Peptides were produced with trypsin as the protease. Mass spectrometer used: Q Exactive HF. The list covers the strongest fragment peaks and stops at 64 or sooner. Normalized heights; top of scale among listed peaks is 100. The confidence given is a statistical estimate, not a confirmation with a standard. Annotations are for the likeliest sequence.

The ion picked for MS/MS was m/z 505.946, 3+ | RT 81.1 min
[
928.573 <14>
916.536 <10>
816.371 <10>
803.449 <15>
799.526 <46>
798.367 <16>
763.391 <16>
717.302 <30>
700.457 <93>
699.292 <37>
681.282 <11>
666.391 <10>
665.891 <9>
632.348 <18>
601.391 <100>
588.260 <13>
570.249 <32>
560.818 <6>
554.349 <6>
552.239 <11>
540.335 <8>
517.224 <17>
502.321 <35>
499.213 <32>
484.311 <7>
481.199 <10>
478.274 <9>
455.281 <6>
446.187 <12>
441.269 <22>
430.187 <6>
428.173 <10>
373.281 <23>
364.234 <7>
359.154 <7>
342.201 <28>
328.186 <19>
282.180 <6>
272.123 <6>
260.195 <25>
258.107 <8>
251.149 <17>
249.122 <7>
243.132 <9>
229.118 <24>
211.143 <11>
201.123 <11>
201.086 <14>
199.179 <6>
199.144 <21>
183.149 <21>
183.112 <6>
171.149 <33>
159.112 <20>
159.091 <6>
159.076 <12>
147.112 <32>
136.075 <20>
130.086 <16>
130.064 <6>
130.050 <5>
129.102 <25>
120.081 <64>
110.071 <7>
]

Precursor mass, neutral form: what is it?
With 1.00728 as the proton mass, (m/z − 1.00728) × 3 = 1514.816 Da.

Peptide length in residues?
Residues: 15.

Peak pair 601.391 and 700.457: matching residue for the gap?
Between the peaks lies a gap of 99.066, matching valine (V), for which the residue mass is 99.068.

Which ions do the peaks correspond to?
147.112 -> y1 +K, 260.195 -> y2 +I, 373.281 -> y3 +L, 502.321 -> y4 +E, 601.391 -> y5 +V, 700.457 -> y6 +V, 799.526 -> y7 +V, 928.573 -> y8 +E, 159.076 -> b2 +TG, 446.187 -> b5 +TGE, 517.224 -> b6 +A, 588.260 -> b7 +A, 717.302 -> b8 +E, 816.371 -> b9 +V, 129.102 -> y1-18, 130.086 -> y1-17, 484.311 -> y4-18, 428.173 -> b5-18, 499.213 -> b6-18, 570.249 -> b7-18, 699.292 -> b8-18, 798.367 -> b9-18, 171.149 -> VV-28 internal, 199.144 -> VV internal, 201.086 -> EA internal, 201.123 -> EV-28 internal, 229.118 -> EV internal, 243.132 -> EL internal, 258.107 -> GEA internal, 272.123 -> EAA internal, 328.186 -> EVV internal, 342.201 -> VEL internal, 359.154 -> TGEA internal, 441.269 -> VVEL internal, 455.281 -> VELI internal

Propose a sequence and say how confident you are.
TGTGEAAEVVVELIK - 99%

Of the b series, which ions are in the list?
b2, b5, b6, b7, b8 and b9.

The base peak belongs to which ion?
The signal at m/z 601.391 corresponds to y5, namely the last 5 residues (VELIK), charge 1+.

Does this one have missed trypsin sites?
None were missed.